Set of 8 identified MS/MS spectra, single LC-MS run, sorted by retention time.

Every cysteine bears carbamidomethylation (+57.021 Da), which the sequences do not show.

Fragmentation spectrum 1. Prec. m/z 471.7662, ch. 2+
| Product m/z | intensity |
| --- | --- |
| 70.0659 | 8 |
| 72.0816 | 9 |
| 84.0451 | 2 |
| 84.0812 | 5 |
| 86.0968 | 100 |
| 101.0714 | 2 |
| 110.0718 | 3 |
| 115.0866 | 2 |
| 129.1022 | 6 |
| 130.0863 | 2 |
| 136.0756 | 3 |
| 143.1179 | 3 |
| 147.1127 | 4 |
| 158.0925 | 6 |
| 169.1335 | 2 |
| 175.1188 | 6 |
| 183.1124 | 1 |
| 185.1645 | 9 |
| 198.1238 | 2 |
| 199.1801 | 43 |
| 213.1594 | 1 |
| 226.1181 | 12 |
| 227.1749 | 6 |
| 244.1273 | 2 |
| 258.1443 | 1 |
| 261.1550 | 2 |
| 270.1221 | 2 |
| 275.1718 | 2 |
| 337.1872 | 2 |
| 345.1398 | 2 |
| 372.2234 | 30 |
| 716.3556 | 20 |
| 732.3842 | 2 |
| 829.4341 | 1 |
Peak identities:
ion	m/z
y1	147.11
y2	275.17
y3	372.22
y4 2+	244.13
y7	716.36
y8	829.43
b2	227.17
y1-H2O	129.10
y1-NH3	130.09
y2-NH3	258.14
a2	199.18
int. PQ-CO	198.12
int. PQ	226.12
int. GATD	345.14
imm(P)	70.07
imm(Q-NH3)	84.05
imm(K-NH3)	84.08
imm(L/I)	86.10
imm(Q)	101.07
Proposed peptide: LIGATDPQK (prob. 0.99)
Modified residues: none; Mass error: -0.4 ppm; Cleavages seen: 6 of 8

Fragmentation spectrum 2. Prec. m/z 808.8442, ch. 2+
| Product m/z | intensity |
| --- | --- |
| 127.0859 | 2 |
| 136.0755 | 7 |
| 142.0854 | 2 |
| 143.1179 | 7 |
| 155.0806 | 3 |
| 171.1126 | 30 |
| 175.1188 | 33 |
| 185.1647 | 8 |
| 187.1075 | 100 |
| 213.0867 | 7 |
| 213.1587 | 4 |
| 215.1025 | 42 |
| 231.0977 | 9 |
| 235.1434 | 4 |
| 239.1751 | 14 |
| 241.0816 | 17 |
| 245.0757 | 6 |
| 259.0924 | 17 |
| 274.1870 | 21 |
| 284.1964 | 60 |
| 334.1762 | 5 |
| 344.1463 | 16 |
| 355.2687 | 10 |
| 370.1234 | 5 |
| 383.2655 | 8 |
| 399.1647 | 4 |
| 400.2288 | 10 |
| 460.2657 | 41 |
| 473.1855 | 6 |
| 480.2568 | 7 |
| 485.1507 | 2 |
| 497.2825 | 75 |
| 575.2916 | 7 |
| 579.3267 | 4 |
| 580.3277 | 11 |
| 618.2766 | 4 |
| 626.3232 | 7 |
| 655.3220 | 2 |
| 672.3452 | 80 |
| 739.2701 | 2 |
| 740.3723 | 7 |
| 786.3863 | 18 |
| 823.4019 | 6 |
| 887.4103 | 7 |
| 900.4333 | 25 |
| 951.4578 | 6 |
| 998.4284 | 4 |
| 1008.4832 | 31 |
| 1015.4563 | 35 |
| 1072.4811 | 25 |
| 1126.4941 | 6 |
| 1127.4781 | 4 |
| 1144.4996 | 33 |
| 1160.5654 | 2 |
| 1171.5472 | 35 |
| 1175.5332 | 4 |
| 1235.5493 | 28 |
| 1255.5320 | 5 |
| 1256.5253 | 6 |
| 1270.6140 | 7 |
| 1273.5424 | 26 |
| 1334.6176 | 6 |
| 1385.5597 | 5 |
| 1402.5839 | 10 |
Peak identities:
ion	m/z
y1	175.12
y2	274.19
y3	460.27
y4	575.29
y5	672.35
y6	786.39
y7	900.43
y8	1015.46
y9	1144.50
y10	1273.54
y11	1402.58
b2	215.10
b3	344.15
b4	473.19
y5-NH3	655.32
y8-NH3	998.43
y9-H2O	1126.49
y9-NH3	1127.48
y10-H2O	1255.53
y10-NH3	1256.53
y11-NH3	1385.56
a2	187.11
int. PD	213.09
int. EE-CO	231.10
int. EE-H2O	241.08
int. ED	245.08
int. EE	259.09
int. PDW	399.16
Proposed peptide: DVEEEDNNPDWVR (prob. 0.99)
Modified residues: none; Mass error: -0.7 ppm; Cleavages seen: 11 of 12
Likely interfering peptide: VALVYGQM[Oxidation]NEPPGAR, 2+, precursor 809.40. Ions: b2 171.11, b3 284.20, b4 383.27, y4 400.23, y5 497.28, y6 626.32, y7 740.37, y10 1072.48, y11 1235.55, y12 1334.62

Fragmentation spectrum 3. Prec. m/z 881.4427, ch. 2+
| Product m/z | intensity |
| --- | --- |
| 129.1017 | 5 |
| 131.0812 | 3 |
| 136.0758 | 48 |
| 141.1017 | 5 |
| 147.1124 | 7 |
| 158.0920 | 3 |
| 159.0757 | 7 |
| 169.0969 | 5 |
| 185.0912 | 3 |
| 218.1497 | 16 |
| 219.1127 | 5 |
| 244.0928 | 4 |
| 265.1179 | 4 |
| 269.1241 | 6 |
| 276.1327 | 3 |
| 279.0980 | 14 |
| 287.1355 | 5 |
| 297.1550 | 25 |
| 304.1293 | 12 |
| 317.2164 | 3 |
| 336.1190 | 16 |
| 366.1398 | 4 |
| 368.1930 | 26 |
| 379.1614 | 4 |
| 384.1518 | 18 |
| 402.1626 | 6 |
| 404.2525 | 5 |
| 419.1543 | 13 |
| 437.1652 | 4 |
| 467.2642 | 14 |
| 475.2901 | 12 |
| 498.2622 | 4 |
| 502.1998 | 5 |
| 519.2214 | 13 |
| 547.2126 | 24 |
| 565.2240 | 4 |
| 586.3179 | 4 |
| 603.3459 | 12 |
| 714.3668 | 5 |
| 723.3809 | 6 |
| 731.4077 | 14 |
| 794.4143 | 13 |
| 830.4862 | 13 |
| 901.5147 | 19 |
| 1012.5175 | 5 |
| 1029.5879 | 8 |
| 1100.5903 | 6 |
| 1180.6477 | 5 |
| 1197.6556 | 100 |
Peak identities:
ion	m/z
y1	147.11
y2	218.15
y3	317.22
y4	404.25
y5	475.29
y6	603.35
y7	731.41
y8	830.49
y9	901.51
y10	1029.59
y11	1100.59
y12	1197.66
b2	159.08
b4	437.17
b6	565.22
y1-H2O	129.10
y6-NH3	586.32
y7-NH3	714.37
y12-NH3	1180.65
b3-H2O	304.13
b4-H2O	419.15
b6-H2O	547.21
a2	131.08
int. AP-CO	141.10
int. AP	169.10
int. DGA	244.09
int. TY	265.12
int. QAS-H2O	269.12
int. YD	279.10
int. QAS	287.14
int. PAQ	297.16
int. YDG	336.12
int. APAQ	368.19
int. PAQAV	467.26
imm(Y)	136.08
Proposed peptide: GTYDGAPAQAVQQASVAK (prob. 0.99)
Modified residues: none; Mass error: +0.9 ppm; Cleavages seen: 14 of 17; Protein: K Homology domain-containing protein (LOC100813135, I1M903)

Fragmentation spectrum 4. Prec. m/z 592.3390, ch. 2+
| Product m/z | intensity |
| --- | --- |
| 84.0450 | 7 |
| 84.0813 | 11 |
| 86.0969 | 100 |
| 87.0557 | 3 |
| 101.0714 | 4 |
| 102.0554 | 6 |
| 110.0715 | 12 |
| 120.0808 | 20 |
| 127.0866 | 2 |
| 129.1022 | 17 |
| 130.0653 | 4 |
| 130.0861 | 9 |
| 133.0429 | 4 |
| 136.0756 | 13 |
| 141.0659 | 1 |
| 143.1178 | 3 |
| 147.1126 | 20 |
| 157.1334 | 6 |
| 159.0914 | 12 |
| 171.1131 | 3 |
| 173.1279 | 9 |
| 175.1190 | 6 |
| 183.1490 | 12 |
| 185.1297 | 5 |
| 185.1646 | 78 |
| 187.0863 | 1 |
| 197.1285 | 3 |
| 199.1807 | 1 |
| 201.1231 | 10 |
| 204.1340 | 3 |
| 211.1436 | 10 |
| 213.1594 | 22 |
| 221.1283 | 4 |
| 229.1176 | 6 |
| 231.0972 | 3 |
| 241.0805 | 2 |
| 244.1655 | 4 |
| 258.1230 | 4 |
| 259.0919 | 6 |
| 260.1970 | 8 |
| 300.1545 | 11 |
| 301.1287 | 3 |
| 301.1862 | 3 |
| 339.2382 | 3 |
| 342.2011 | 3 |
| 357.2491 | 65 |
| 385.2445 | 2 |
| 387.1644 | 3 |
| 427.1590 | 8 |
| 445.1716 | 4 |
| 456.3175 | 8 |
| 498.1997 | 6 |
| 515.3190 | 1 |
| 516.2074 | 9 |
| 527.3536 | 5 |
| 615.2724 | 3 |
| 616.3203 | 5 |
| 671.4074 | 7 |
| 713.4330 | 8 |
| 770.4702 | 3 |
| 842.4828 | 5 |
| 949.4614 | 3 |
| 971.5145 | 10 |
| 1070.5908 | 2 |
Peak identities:
ion	m/z
y1	147.11
y2	260.20
y3	357.25
y4	456.32
y5	527.35
y6	713.43
y7	842.48
y8	971.51
y9	1070.59
b2	213.16
b3	342.20
y1-H2O	129.10
y1-NH3	130.09
y3-H2O	339.24
a2	185.16
int. AV-CO	143.12
int. AV	171.11
int. PL-CO	183.15
int. VP	197.13
int. VE-CO	201.12
int. PL	211.14
int. VE	229.12
int. EE-CO	231.10
int. EE-H2O	241.08
int. WA	258.12
int. EE	259.09
int. EWA	387.16
int. EEW-H2O	427.16
int. EEW	445.17
int. EEWA	516.21
imm(E-H2O)	84.05
imm(K-NH3)	84.08
imm(L/I)	86.10
imm(E)	102.06
imm(W)	159.09
Proposed peptide: LVEEWAVPLK (prob. 0.99)
Modified residues: none; Mass error: -1.2 ppm; Cleavages seen: 9 of 9
Likely interfering peptide: LADLVGVTLGPK, 2+, precursor 591.86. Ions: b2 185.13, y2 244.17, b3 300.15, y3 301.19, y5 515.32, y7 671.41

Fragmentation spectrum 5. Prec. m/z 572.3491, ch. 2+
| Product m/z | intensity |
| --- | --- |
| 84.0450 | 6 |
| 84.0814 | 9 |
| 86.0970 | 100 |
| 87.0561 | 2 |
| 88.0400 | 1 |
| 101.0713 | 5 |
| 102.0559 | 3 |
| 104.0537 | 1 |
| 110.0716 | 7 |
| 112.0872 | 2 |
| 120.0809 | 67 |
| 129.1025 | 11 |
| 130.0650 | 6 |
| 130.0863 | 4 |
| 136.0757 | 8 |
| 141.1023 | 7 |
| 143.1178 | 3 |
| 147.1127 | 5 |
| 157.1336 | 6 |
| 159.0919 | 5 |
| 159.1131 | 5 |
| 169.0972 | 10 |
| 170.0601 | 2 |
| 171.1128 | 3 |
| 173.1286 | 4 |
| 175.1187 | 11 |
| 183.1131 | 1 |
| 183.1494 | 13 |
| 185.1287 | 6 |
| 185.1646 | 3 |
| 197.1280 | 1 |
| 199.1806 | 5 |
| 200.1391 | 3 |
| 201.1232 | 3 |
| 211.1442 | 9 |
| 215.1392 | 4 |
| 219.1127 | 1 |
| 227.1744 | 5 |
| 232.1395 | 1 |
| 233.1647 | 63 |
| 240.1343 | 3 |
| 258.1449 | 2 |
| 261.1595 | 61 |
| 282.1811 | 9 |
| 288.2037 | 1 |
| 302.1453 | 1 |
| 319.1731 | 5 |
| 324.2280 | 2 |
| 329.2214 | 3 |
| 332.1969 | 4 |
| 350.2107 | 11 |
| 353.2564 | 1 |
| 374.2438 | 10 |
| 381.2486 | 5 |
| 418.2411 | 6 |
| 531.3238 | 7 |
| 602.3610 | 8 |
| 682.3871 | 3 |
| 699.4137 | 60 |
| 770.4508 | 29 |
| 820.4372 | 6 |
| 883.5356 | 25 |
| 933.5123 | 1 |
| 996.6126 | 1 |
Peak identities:
ion	m/z
y1	175.12
y2	232.14
y3	319.17
y4	418.24
y5	531.32
y6	602.36
y7	699.41
y7 2+	350.21
y8	770.45
y9	883.54
y10	996.61
b2	261.16
b3	374.24
y3-NH3	302.15
y7-NH3	682.39
a2	233.16
int. AP-CO	141.10
int. IA-CO	157.13
int. AP	169.10
int. IA	185.13
int. LI-CO	199.18
int. LI	227.17
int. APA	240.13
int. IAP	282.18
int. PALV	381.25
imm(L/I)	86.10
imm(R-NH3)	112.09
imm(F)	120.08
Proposed peptide: FLIAPALVSGR (prob. 0.99)
Modified residues: none; Mass error: +2.2 ppm; Cleavages seen: 10 of 10; Protein: Methanethiol oxidase (LOC100788278, I1LN34)

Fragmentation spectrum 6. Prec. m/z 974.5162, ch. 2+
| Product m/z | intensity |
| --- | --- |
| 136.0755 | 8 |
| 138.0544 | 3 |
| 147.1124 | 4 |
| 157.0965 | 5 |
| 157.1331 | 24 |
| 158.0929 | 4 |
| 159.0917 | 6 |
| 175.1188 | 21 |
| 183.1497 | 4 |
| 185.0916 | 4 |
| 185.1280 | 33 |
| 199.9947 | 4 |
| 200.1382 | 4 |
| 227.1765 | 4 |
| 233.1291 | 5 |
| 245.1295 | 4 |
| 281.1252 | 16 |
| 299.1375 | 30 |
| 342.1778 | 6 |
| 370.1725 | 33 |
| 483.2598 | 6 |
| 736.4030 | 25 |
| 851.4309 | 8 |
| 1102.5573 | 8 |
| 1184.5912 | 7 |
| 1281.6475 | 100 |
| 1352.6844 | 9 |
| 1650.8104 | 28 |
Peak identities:
ion	m/z
y1	175.12
y6	736.40
y7	851.43
y10	1184.59
y11	1281.65
y12	1352.68
y15	1650.81
b2	185.13
y1-NH3	158.09
a2	157.13
int. PS-CO	157.10
int. PS	185.09
int. IL	227.18
int. PF	245.13
int. PSN-H2O	281.13
int. PSN	299.14
int. PSNA	370.17
Proposed peptide: AILPSNAPFSVDSVFVER (prob. 0.90)
Modified residues: none; Mass error: +3.9 ppm; Cleavages seen: 8 of 17; Protein: Dipeptidylpeptidase IV N-terminal domain-containing protein (LOC100791865, I1KAD3)

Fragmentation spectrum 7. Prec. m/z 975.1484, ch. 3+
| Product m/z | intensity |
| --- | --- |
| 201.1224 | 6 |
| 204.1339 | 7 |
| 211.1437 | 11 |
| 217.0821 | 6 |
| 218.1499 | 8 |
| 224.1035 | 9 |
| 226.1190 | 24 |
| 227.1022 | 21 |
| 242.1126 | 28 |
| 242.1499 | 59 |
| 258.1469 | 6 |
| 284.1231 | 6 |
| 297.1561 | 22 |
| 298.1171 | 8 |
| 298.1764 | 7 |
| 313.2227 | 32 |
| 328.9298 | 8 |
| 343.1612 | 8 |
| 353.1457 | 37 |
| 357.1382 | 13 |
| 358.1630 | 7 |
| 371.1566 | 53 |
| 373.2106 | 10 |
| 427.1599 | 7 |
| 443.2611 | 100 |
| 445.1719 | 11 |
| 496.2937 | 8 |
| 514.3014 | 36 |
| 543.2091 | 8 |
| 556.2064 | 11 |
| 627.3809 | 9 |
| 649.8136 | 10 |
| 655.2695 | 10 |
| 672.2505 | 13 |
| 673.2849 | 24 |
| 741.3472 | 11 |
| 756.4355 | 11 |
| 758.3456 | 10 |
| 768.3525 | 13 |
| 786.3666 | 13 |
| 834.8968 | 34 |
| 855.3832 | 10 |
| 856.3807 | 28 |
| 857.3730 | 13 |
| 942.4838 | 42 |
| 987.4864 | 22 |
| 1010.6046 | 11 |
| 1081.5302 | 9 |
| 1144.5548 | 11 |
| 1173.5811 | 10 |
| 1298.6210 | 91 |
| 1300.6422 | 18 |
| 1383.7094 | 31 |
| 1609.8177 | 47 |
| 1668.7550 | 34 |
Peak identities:
ion	m/z
y2	218.15
y4	443.26
y5	514.30
y6	627.38
y7	756.44
y9	942.48
y11	1144.55
y13	1298.62
y13 2+	649.81
y17	1668.76
y17 2+	834.90
b3	445.17
b5	673.28
b6	786.37
y2-NH3	201.12
b2-H2O	298.12
b3-H2O	427.16
b4-H2O	556.21
b5-H2O	655.27
b6-H2O	768.35
int. SE	217.08
int. PGS-H2O	224.10
int. PQ	226.12
int. EP	227.10
int. PGS	242.11
int. SLG	258.15
int. EPG	284.12
int. APQ	297.16
int. PGSD	357.14
int. EEV	358.16
int. PGSE	371.16
Proposed peptide: EWEEVLLSLGVPGSEPGSDGEEIAPQAK (prob. 0.90)
Modified residues: none; Mass error: +3.4 ppm; Cleavages seen: 12 of 27; Protein: Granule-bound starch synthase 1, chloroplastic/amyloplastic (LOC100037476, A1YZE0)

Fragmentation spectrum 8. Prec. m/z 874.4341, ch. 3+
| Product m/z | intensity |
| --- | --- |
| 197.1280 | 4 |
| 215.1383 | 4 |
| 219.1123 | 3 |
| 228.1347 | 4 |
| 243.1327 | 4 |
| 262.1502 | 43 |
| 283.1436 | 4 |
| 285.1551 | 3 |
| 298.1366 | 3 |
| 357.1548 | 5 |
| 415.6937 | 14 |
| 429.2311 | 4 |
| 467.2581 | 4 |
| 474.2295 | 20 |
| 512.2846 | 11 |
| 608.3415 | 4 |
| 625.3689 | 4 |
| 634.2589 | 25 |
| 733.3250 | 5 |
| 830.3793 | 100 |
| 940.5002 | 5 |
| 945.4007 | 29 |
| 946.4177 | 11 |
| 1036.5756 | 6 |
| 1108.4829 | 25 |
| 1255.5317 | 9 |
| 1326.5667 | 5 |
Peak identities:
ion	m/z
y2	262.15
y4	474.23
y5	634.26
y6	733.33
y7	830.38
y7 2+	415.69
y8	945.40
y9	1108.48
y10	1255.53
y11	1326.57
b3	285.16
b5	512.28
b6	625.37
b9	940.50
b6-NH3	608.34
b10-NH3	1036.58
int. PV	197.13
int. IE-CO	215.14
int. AF	219.11
int. NL	228.13
int. IE	243.13
int. PVC	357.15
int. LDTV	429.23
Proposed peptide: GNLNLLDTVLIEAFYDPVCPDSR (prob. 0.99)
Modified residues: only the fixed ones; Mass error: -1.5 ppm; Cleavages seen: 13 of 22; Protein: Uncharacterized protein (LOC100500267, C6T172)

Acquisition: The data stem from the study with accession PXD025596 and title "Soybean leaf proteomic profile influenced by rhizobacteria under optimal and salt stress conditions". Taxonomy: Glycine max. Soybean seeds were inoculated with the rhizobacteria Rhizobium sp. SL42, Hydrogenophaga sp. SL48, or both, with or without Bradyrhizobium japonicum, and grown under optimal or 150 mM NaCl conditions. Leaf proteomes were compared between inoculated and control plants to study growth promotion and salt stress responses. Recorded for this sample: material: leaf; setting: growth chamber, vermiculite; time: 28 days after planting. Protease for the digest: trypsin. Instrument | Q Exactive HF.